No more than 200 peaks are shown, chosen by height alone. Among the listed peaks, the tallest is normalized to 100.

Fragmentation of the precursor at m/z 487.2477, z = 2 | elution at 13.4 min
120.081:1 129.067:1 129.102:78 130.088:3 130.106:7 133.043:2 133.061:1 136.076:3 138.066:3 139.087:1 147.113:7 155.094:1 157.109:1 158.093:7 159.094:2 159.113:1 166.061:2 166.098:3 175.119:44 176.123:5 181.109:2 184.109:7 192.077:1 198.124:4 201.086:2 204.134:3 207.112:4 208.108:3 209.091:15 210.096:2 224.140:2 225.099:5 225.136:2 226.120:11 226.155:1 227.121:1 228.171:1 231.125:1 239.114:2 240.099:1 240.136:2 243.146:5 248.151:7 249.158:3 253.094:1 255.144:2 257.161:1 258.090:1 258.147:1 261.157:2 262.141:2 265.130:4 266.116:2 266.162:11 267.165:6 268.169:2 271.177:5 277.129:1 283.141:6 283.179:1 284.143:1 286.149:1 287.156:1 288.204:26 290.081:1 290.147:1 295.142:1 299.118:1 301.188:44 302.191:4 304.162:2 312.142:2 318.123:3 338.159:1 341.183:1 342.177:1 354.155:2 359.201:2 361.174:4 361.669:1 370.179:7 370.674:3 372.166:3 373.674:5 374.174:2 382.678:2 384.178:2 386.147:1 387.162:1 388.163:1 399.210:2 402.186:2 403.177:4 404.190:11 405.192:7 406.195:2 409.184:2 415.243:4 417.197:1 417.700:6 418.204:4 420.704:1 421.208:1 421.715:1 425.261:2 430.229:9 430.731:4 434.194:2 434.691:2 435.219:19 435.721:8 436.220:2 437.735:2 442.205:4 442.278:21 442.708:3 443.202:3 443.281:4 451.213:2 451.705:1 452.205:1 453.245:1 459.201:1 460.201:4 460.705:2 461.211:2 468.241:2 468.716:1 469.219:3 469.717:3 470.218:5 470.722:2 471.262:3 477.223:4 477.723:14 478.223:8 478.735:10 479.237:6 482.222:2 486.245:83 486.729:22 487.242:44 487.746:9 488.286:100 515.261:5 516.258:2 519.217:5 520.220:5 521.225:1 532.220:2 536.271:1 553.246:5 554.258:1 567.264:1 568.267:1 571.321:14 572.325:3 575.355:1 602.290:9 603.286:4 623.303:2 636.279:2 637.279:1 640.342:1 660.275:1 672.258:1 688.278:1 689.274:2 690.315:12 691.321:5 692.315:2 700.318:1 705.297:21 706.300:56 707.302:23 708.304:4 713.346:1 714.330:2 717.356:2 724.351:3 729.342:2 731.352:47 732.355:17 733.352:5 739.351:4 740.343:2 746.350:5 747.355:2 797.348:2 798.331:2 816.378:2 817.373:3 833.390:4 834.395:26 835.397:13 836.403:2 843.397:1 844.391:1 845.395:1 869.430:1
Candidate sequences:
  NKC(cam)EPAVR, probability 98%
Modified residues: carbamidomethylation on C3
Calculated mass: 972.4811 Da
Source protein: Protein Z, vitamin K-dependent plasma glycoprotein a (proza, A0A8C4GXA1)
Protein's organism: Dicentrarchus labrax
Neutral mass: 972.481 Da
Fragment annotation:
  175.119 y1
  442.278 y4
  571.321 y5
  731.352 y6
  430.229 y7²⁺
  243.146 b2
  403.177 b3
  532.220 b4
  157.109 y1-H2O
  158.093 y1-NH3
  257.161 y2-NH3
  713.346 y6-H2O
  714.330 y6-NH3
  421.715 y7-NH3²⁺
  225.136 b2-H2O
  226.120 b2-NH3
  386.147 b3-NH3
  478.735 prec-NH3²⁺
  268.169 int PAV
  133.043 C(cam) immonium
  159.094 y1-NH3 isotope
  176.123 y1 isotope
  227.121 b2-NH3 isotope
  430.731 y7²⁺ isotope
  443.281 y4 isotope
  479.237 prec-NH3²⁺ isotope
  572.325 y5 isotope
  732.355 y6 isotope
  733.352 y6 2nd isotope
Likely co-fragmented peptide: AYHSPNER, charge 2, m/z 487.23; its peaks: y2 304.162, b3 372.166, y3 418.204, b4 459.201, y4 515.261, y5 602.290, y6 739.351

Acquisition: The sample comes from Dicentrarchus labrax. Experimental condition: material: blood serum. Protease for the digest: trypsin. The data come from Orbitrap Exploris 480.